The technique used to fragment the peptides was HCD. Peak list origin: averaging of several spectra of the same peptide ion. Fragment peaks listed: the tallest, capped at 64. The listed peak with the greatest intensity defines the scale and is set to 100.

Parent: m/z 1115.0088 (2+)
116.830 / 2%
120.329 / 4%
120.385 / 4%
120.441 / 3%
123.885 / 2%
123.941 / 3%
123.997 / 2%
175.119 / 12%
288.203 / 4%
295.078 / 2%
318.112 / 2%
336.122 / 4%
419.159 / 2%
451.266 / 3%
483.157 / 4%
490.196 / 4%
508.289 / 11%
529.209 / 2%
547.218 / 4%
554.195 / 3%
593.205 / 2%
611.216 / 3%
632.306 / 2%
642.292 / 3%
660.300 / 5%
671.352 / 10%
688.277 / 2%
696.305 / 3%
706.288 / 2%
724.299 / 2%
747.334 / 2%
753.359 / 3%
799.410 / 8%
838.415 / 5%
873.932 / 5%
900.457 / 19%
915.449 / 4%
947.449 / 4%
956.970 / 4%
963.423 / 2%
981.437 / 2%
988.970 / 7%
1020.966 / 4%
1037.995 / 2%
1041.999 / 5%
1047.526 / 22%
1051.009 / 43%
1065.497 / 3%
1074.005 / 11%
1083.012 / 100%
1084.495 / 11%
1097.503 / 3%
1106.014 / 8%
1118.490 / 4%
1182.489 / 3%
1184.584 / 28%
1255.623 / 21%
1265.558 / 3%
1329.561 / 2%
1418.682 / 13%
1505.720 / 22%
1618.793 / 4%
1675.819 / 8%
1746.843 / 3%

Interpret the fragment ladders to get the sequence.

Precursor at m/z 1115.0088 and 2+, hence neutral mass 2228.003 Da.

y-ion series, C-terminus onward, starting at 19.018 (water plus a proton):
y1 175.119: +156.101 = R
y2 288.203: +113.084 = L/I
y3 451.266: +163.063 = Y
y4 508.289: +57.023 = G
y5 671.352: +163.063 = Y
y6 799.410: +128.058 = Q
y7 900.457: +101.047 = T
y8 1047.526: +147.069 = F
y9 1184.584: +137.058 = H
y10 1255.623: +71.039 = A
y11 1418.682: +163.059 = Y
y12 1505.720: +87.038 = S
y13 1618.793: +113.073 = L/I
y14 1675.819: +57.026 = G
MH+ minus the last y ion: 553.19 = residues not identified by this step

Take a proton (1.007) as the start and read the b series from the N-terminus:
b? 336.122: +335.115 = residues not identified by this step
b? 483.157: +147.035 = M(+15.99)
b? 554.195: +71.038 = A
b? 611.216: +57.021 = G
b? 724.299: +113.083 = L/I
b? 1182.489: +458.190 = residues not identified by this step
b? 1329.561: +147.072 = F

Reading, N- to C-terminus: {335.115}M(ox)AGLSYAHFTQYGYLR (unresolved stretches are given as masses). L is written for L/I.

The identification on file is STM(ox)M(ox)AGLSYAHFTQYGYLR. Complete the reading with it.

335.115 Da is STM(ox), whose residues add up to 335.115.
Total: 2228.003 Da calculated, 2228.003 Da from the precursor.

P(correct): 99%
Peak assignments:
y1	175.119
y2	288.203
internal-M(ox)M(ox)	295.078
b3-H2O	318.112
b3	336.122
b4-CH4SO	419.159
y3	451.266
b4	483.157
b5-CH4SO	490.196
y4	508.289
b6-CH4SO	547.218
b5	554.195
b6-H2O	593.205
b6	611.216
b7-CH4SO	660.300
y5	671.352
a7	696.305
b7-H2O	706.288
b7	724.299
b8-CH4SO	747.334
y12++	753.359
y6	799.410
y14++	838.415
y15++	873.932
y7	900.457
y16-CH4SO++	915.449
y16++	947.449
b10-CH4SO	981.437
y17-CH4SO++	988.970
y17++	1020.966
y8	1047.526
prec-CH4SO++	1083.012
b11-CH4SO	1118.490
b11	1182.489
y9	1184.584
y10	1255.623
b12-CH4SO	1265.558
b12	1329.561
y11	1418.682
y12	1505.720
y13	1618.793
y14	1675.819